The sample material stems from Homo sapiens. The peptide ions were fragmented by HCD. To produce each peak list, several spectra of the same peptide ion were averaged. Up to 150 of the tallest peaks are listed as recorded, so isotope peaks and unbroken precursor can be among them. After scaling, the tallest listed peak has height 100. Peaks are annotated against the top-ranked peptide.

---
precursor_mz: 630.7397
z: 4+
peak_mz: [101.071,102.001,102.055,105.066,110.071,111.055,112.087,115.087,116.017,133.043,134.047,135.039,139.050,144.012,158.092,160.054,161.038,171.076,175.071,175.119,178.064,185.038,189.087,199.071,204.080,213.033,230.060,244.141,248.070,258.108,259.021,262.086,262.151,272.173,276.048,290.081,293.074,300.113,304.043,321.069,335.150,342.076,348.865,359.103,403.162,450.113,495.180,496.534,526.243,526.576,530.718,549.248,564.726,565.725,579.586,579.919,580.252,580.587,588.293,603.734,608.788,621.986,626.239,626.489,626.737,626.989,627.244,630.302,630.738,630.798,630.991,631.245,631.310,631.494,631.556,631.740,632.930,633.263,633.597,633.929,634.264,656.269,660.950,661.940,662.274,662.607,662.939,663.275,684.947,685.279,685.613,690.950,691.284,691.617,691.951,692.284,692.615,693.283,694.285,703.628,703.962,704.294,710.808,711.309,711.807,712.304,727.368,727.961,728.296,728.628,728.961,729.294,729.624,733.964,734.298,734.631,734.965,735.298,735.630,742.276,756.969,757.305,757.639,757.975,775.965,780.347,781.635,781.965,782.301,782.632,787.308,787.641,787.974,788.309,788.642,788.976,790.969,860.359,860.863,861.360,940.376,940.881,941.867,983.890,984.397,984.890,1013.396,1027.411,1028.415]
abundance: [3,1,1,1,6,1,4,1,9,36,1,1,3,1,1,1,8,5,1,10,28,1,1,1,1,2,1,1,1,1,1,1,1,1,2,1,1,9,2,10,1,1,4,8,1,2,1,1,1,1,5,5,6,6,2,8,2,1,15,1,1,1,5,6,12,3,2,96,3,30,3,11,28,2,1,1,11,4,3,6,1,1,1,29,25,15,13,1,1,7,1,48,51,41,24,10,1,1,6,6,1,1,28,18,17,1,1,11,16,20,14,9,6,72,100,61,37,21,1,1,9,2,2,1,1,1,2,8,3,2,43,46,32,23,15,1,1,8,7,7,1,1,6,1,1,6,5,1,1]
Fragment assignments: 102.055: E immonium, 112.087: R-NH3 immonium, 133.043: a1, 134.047: a1 13C, 158.092: y1-NH3, 175.071: int SS, 175.119: y1, 230.060: int SC[+57.0215]-H2O, 248.070: int SC[+57.0215], 262.086: int C[+57.0215]E-CO, 290.081: int C[+57.0215]E, 293.074: a2, 321.069: b2, 450.113: b3, 526.243: y12^3+, 526.576: y12^3+ 13C, 579.586: y13^3+, 588.293: y5, 626.239: prec-H2O^4+, 626.489: prec-NH3^4+, 626.737: prec-NH3^4+ 13C, 626.989: prec-NH3^4+ 13C2, 627.244: prec-NH3^4+ 13C3, 630.738: prec^4+, 630.991: prec^4+ 13C, 632.930: y14^3+, 633.263: y14^3+ 13C, 633.597: y14^3+ 13C2, 633.929: y14^3+ 13C3, 661.940: y15^3+, 662.274: y15^3+ 13C, 662.607: y15^3+ 13C2, 662.939: y15^3+ 13C3, 690.950: y16^3+, 691.284: y16^3+ 13C, 691.617: y16^3+ 13C2, 691.951: y16^3+ 13C3, 710.808: y11^2+, 711.309: y11^2+ 13C, 711.807: y11^2+ 13C2, 712.304: y11^2+ 13C3, 727.368: y6-NH3, 733.964: y17^3+, 734.298: y17^3+ 13C, 734.631: y17^3+ 13C2, 734.965: y17^3+ 13C3, 780.347: y12-NH3^2+, 787.308: y18^3+, 787.641: y18^3+ 13C, 787.974: y18^3+ 13C2, 788.309: y18^3+ 13C3, 860.359: y13-NH3^2+, 860.863: y13-NH3^2+ 13C, 861.360: y13-NH3^2+ 13C2, 940.376: y14-NH3^2+, 940.881: y14-NH3^2+ 13C, 983.890: y15-NH3^2+, 984.397: y15-NH3^2+ 13C, 1027.411: y16-NH3^2+
Best candidate: C[+57.0215]C[+57.0215]ESSC[+57.0215]C[+57.0215]RPC[+57.0215]C[+57.0215]C[+57.0215]VRPVC[+57.0215]GR
How sure: firm, 99%
Also possible: -
Theoretical neutral mass: 2518.9296 Da
Explained intensity: 64%